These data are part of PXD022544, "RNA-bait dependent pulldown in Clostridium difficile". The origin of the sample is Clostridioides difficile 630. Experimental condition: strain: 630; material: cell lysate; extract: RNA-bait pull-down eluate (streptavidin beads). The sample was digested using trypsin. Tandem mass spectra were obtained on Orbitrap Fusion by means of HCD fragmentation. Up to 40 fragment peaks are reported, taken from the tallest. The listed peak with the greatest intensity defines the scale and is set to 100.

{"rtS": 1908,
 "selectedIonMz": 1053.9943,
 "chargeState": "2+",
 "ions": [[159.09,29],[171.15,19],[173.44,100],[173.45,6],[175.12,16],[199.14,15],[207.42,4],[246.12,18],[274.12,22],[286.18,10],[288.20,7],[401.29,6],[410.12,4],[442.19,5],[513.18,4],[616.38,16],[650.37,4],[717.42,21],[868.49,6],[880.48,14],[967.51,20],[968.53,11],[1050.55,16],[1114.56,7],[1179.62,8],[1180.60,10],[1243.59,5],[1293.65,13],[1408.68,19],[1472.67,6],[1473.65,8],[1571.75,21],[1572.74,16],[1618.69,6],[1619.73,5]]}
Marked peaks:
175.12  y1 +R
288.20  y2 +I
401.29  y3 +L
616.38  y5 +SQ
717.42  y6 +T
880.48  y7 +Y
967.51  y8 +S
1114.56  y9 +M(ox)
1243.59  y10 +E
1472.67  y12 +DN
199.14  b2 +VV
286.18  b3 +S
1050.55  y9-64
1408.68  y12-64
1618.69  y13-17
171.15  a2
159.09  immonium W
Peptide call: VVSWYDNEM(ox)SYTSQLIR [confident]
Modifications: oxidation on M9; Molecular formula: C93H139N23O31S; Monoisotopic mass: 2105.9728 Da; Matched intensity: 47%; Bond coverage: 12 of 16; Protein: Glyceraldehyde-3-phosphate dehydrogenase (gapA, Q181T9); Location: 309-325; Organism: Clostridioides difficile; Neutral mass: 2105.974 Da